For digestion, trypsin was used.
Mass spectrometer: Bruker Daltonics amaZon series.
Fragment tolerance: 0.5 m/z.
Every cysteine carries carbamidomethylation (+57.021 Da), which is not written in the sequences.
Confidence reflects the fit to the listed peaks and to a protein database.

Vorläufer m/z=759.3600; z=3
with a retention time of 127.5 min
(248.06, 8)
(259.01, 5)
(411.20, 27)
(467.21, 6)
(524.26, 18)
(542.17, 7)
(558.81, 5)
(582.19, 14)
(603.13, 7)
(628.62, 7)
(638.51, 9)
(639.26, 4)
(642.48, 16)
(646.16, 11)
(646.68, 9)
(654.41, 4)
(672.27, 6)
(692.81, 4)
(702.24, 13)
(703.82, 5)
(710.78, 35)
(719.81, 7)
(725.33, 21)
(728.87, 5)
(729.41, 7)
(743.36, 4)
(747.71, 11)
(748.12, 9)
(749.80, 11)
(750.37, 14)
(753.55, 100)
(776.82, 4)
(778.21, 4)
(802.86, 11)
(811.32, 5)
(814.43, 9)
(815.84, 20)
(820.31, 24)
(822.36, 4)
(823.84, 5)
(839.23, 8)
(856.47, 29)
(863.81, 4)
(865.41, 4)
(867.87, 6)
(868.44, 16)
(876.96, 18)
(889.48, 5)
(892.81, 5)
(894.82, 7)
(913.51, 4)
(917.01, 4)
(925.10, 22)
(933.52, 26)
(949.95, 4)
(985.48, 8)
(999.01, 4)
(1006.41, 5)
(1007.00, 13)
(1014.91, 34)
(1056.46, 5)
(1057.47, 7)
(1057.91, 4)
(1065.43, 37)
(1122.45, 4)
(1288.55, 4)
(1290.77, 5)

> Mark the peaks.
{"y2": 248.06, "y3": 411.20, "y4": 524.26, "y6": 725.33, "y7": 856.47, "y8": 985.48, "y11++": 672.27, "y12++": 728.87, "b8++": 467.21, "b10++": 582.19, "b11++": 646.16, "b12++": 710.78, "b15++": 876.96, "b17++": 1014.91, "b18++": 1065.43, "y12-H2O++": 719.81, "b15-H2O++": 867.87, "b18-H2O++": 1056.46, "b7 or b14++": 820.31, "b8 or b16++": 933.52, "prec-H2O+++": 753.55}

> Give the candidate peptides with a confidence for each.
1) LNHLNDILNDEEMSNLYTK	very strong, 99%

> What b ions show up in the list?
b8, b10, b11, b12, b15, b17 and b18.

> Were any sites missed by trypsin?
None were missed.